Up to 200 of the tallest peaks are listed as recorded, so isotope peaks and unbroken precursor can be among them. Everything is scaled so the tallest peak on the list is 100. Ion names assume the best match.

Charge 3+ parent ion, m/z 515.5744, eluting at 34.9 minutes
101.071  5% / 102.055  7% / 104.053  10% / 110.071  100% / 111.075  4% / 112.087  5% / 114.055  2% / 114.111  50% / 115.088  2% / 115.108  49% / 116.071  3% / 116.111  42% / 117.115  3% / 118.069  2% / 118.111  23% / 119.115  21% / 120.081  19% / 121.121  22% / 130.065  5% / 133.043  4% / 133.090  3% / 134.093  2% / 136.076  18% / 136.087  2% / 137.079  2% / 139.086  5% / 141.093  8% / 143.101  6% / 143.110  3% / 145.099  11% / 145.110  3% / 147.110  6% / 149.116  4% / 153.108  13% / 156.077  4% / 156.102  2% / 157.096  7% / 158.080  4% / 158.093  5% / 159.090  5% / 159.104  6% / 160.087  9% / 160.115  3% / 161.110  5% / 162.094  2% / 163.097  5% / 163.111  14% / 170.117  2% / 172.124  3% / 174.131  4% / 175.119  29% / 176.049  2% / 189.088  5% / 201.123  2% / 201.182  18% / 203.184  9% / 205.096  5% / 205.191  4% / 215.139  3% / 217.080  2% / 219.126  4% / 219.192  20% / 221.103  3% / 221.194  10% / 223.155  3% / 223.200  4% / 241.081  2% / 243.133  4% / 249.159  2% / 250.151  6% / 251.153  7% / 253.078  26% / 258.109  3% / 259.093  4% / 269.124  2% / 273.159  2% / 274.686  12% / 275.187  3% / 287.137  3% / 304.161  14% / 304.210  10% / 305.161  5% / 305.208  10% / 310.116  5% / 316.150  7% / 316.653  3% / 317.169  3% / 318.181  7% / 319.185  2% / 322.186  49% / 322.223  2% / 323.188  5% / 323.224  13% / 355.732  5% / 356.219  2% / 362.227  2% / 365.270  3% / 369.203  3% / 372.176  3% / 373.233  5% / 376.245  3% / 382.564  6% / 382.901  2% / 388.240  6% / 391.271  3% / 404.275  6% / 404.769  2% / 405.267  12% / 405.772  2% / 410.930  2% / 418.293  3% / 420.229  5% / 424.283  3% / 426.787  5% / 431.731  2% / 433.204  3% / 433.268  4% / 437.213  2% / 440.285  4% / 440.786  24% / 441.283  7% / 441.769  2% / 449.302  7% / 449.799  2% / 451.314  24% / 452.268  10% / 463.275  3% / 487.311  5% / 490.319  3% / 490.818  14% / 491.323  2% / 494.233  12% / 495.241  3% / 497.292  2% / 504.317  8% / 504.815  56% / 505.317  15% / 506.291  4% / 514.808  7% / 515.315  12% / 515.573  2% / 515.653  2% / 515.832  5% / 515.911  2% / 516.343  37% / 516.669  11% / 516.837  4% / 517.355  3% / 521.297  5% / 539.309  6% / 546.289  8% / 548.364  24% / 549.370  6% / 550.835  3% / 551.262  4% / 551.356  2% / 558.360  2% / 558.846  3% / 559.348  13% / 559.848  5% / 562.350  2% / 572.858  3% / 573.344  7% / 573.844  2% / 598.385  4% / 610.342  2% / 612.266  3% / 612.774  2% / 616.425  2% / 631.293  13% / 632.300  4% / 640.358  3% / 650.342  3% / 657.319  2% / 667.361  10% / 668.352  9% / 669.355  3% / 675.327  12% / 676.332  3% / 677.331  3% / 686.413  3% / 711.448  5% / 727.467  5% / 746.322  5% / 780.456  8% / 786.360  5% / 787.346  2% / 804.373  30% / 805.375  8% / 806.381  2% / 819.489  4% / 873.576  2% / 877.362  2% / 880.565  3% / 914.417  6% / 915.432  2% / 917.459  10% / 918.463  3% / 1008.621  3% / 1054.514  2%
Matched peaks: 175.12: y1 | 322.19: y2 | 437.21: y3 | 494.23: y4 | 631.29: y5 | 316.15: y5++ | 746.32: y6 | 877.36: y7 | 539.31: b2 | 668.35: b3 | 914.42: b5 | 612.27: b8++ | 158.09: y1-NH3 | 521.30: b2-H2O | 650.34: b3-H2O | 424.28: a1 | 640.36: a3 | 515.57: prec+++ | 310.12: N[Deamidated]HG internal | 102.06: immonium E | 104.05: immonium M | 110.07: immonium H | 112.09: immonium R-NH3 | 114.11: reporter | 115.11: reporter | 116.11: reporter | 117.12: reporter | 118.11: reporter | 119.12: reporter | 121.12: reporter | 111.08: immonium H M+1 | 316.65: y5++ M+1 | 323.19: y2 M+1 | 495.24: y4 M+1 | 515.91: prec+++ M+1 | 632.30: y5 M+1 | 669.36: b3 M+1
Peptide: [iTRAQ8plex]-FSEMN[Deamidated]HGDFR
How sure: firm, 99%
PTMs: an iTRAQ 8-plex tag on the N-terminus and deamidation on N5; Calculated monoisotopic mass: 1543.7032 Da; Error: -1.2 ppm; Cleavages seen: 8 of 9; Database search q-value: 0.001; Observed mass: 1543.701 Da; Order taken from the database: F1-S2

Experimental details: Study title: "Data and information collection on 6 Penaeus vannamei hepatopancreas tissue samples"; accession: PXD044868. The analysed material came from Penaeus vannamei. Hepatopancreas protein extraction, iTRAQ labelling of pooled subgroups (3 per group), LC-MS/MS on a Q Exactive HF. Sample conditions: material: hepatopancreas; treatment: white spot syndrome virus infection; time: 12 h post infection. Peptides were generated by digestion with trypsin. Spectra from Q Exactive HF.